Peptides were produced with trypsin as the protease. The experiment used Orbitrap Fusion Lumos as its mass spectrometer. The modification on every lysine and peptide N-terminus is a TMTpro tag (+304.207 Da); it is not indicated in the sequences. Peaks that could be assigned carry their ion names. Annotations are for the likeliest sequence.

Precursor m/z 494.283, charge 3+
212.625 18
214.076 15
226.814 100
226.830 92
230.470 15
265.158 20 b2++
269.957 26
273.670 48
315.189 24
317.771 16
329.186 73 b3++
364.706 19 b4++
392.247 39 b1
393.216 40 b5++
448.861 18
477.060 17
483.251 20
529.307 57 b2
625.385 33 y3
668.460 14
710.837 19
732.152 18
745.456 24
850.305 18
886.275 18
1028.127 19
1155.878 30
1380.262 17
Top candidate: SHQAGASSK
Est. probability: 99%
Alternatives: none in contention
Modified residues: only the fixed ones
Calculated monoisotopic mass: 1479.8291 Da
Intensity explained: 32%
Backbone bonds with an ion: 6 of 8
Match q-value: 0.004
Observed mass: 1479.827 Da